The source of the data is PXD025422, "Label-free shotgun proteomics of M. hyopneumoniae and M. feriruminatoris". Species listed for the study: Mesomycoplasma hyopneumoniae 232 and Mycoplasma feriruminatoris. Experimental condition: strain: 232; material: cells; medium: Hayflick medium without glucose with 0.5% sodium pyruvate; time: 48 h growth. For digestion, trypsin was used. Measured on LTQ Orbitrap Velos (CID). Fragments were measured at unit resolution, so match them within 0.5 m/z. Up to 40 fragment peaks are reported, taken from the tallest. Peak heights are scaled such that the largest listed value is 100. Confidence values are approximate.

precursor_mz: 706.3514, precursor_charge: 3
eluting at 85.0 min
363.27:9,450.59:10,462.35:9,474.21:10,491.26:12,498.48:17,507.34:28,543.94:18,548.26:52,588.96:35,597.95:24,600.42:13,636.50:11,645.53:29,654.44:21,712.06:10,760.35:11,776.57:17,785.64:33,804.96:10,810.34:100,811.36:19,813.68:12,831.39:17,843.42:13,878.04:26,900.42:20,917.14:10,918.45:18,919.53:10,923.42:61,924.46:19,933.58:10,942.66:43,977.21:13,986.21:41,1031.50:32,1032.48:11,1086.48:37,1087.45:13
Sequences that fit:
1. KQTSSDLASLYLDFGQESK 99%
Mods: none; Molecular formula: C92H145N23O34; Calculated monoisotopic mass: 2116.0324 Da; Precursor error: -0.0 ppm; Bond coverage: 12 of 18; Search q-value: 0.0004; Source protein: Lipoprotein (mhp377, Q600S7); Residues: 509-527; Taxon: Mesomycoplasma hyopneumoniae; Order not shown by the fragments: K1-L7
Annotation: 363.27 (y(3)), 462.35 (y(8)++), 474.21 (y(4)-NH3), 491.26 (y(4)), 507.34 (b(10)-H2O++), 543.94 (y(9)++), 548.26 (y(5)), 588.96 (b(11)-H2O++), 597.95 (b(11)++), 600.42 (y(10)++), 645.53 (b(12)-H2O++), 654.44 (b(12)++), 712.06 (b(13)++), 760.35 (b(7)), 776.57 (b(14)-H2O++), 785.64 (b(14)++), 804.96 (b(15)-H2O++), 810.34 (y(7)), 811.36 (y(7) isotope), 831.39 (b(8)), 878.04 (b(16)++), 900.42 (b(9)-H2O), 918.45 (b(9)), 919.53 (b(9) isotope), 923.42 (y(8)), 924.46 (y(8) isotope), 933.58 (b(17)-H2O++), 942.66 (b(17)++), 986.21 (b(18)++), 1031.50 (b(10)), 1032.48 (b(10) isotope), 1086.48 (y(9)), 1087.45 (y(9) isotope)